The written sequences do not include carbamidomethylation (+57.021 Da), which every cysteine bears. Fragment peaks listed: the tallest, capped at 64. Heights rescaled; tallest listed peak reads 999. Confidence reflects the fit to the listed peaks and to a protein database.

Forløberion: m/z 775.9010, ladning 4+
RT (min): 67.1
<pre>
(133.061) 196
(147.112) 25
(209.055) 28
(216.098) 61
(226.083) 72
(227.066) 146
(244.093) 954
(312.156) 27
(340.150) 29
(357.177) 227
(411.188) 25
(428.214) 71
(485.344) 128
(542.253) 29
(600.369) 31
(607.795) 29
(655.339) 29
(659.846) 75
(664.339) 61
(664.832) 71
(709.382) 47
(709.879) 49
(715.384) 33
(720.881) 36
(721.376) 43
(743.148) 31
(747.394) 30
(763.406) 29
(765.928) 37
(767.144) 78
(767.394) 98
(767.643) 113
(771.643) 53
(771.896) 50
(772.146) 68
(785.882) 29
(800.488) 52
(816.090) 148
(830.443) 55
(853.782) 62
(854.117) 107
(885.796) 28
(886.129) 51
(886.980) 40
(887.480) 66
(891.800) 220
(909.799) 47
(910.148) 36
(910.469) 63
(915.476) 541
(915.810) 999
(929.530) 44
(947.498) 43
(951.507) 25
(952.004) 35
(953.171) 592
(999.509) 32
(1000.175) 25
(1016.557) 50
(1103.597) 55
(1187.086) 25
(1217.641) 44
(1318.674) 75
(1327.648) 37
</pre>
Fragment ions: y1 +K 147.112, y4 +PIK 485.344, y5 +D 600.369, y7 +SL 800.488, y8 +E 929.530, y9 +S 1016.557, y10 +S 1103.597, y11 +N 1217.641, y12 +T 1318.674, y12 2+ 659.846, y13 2+ +V 709.382, y14 2+ +L 765.928, y15 2+ +E 830.443, y16 2+ +I 886.980, y17 2+ +E 951.507, y21 3+ 816.090, y22 3+ +L 853.782, y23 3+ +N 891.800, y24 3+ +A 915.476, y25 3+ +L 953.171, b2 +DQ 244.093, b3 +L 357.177, b4 +A 428.214, b5 +N 542.253, b6 +L 655.339, b13 2+ 785.882, b17 2+ 999.509, b2-H2O 226.083, b2-NH3 227.066, b3-NH3 340.150, b4-NH3 411.188, a2 216.098, precursor-NH3 4+ 771.643, y13 2+ M+1 709.879, precursor-NH3 4+ M+1 771.896, precursor-NH3 4+ M+2 772.146, y22 3+ M+1 854.117, y16 2+ M+1 887.480, y24 3+ M+1 915.810, y17 2+ M+1 952.004
Leading candidate: DQLANLCERVEIELVTNSSESLDPIKK
Match probability: 99%
Not ruled out: none found
Chemical formula: C131H222N36O48S
Precursor mass error: -0.3 ppm
Matched intensity: 81%
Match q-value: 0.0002
Protein match: Pre-mRNA-splicing factor ATP-dependent RNA helicase-like protein cdc28 (cdc28, Q10752)
Position in protein: 935-961
Protein's organism: Schizosaccharomyces pombe
Precursor neutral mass: 3099.575 Da
Stretches of unproven order: D1-Q2, C7-V10, S21-L22, P24-K26

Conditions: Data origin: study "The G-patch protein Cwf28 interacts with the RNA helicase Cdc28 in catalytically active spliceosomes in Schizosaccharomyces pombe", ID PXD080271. Organism of origin: Schizosaccharomyces pombe. The study asks which proteins associate with the essential fission yeast G-patch protein Cwf28, to place it within the spliceosome. Native Cwf28-containing complexes were isolated by tandem affinity purification from a TAP-tagged strain and identified by LC-MS/MS. Two biological replicates were each measured in technical duplicate, with no control pulldown. Sample conditions: strain: h- cwf28-TAP::KanMX4; genotype: Cwf28 C-terminally TAP-tagged; material: tandem affinity purification eluate from cells; treatment: bait: Cwf28-TAP; medium: YE + 5S, 32 °C; extract: tandem affinity purification, tryptic digest. Proteolysis: trypsin. Instrument used: LTQ Orbitrap Elite. Fragmentation used: HCD.